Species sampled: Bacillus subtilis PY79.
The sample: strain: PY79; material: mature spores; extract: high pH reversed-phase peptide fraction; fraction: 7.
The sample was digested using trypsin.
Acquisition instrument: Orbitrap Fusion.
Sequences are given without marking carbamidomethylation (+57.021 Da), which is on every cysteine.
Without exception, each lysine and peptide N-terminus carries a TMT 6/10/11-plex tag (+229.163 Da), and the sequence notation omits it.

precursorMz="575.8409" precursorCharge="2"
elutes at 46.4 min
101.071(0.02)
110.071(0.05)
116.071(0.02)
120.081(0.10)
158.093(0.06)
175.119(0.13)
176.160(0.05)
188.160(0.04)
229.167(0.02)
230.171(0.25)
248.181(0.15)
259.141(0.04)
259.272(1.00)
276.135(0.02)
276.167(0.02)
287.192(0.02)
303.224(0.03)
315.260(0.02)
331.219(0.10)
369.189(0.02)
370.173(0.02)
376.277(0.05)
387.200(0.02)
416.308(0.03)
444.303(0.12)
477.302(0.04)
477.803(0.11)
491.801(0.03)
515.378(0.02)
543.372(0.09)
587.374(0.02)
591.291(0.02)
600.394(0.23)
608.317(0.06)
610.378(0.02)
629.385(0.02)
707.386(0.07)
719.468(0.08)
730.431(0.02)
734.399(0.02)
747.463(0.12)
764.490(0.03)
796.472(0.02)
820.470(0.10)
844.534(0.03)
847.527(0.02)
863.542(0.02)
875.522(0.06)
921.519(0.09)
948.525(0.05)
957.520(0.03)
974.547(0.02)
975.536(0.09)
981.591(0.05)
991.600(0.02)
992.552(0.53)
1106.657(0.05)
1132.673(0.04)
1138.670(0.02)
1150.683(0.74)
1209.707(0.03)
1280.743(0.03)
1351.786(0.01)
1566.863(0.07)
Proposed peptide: TIVGFQTR - 0.99
Modified residues: only the fixed ones
Calculated monoisotopic mass: 1149.6709 Da
Precursor error: -3.2 ppm
Observed mass: 1149.667 Da
Order taken from the database: none
What each peak is: 175.119 = y1, 276.167 = y2, 608.317 = y5, 707.386 = y6, 820.470 = y7, 331.219 = b1, 444.303 = b2, 543.372 = b3, 600.394 = b4, 747.463 = b5, 875.522 = b6, 158.093 = y1-NH3, 259.141 = y2-NH3, 387.200 = y3-NH3, 591.291 = y5-NH3, 303.224 = a1, 416.308 = a2, 515.378 = a3, 719.468 = a5, 847.527 = a6, 1150.683 = parent, 101.071 = immonium Q, 120.081 = immonium F, 230.171 = cleaved tag